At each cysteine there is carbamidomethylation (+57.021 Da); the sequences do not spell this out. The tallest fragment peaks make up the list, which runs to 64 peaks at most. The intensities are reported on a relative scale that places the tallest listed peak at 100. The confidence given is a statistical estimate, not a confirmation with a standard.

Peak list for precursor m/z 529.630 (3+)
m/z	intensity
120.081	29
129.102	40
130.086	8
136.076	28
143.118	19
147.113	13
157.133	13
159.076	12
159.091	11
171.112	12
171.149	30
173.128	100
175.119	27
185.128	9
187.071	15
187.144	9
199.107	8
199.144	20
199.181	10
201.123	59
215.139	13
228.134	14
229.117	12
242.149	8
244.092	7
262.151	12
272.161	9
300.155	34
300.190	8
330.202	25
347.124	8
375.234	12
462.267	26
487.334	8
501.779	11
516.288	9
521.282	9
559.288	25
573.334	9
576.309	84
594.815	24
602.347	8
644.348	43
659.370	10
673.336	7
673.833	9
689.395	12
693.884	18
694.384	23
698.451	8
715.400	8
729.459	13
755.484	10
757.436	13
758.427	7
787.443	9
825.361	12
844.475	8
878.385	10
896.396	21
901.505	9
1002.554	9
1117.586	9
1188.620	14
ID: TVVVADTGDLEAIRK
Certainty: 0.99
Bond coverage: 10 of 14
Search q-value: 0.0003
Neutral mass: 1585.868 Da
Cleavage: one end was not made by the enzyme
Stretches of unproven order: T1-V2, L10-E11, A12-R14
Fragment assignments: [(173.128, "a2"), (201.123, "b2"), (644.348, "y12++"), (129.102, "y1-H2O"), (559.288, "y10++"), (594.815, "y11++"), (694.384, "y13++ isotope"), (693.884, "y13++"), (1188.620, "y11"), (147.113, "y1"), (729.459, "y6"), (501.779, "y9++"), (1002.554, "y9"), (901.505, "y8"), (1117.586, "y10"), (300.190, "b3"), (130.086, "y1-NH3"), (487.334, "y4"), (844.475, "y7")]

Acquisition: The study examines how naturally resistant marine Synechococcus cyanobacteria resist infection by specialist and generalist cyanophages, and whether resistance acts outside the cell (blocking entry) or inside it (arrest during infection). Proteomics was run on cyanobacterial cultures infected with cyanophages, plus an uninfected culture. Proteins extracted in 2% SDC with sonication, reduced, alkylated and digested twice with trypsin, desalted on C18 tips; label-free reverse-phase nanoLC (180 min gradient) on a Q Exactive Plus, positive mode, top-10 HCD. Sample details: organism: Synechococcus; treatment: cyanophage infection. The digestion used trypsin. Fragmentation used: HCD.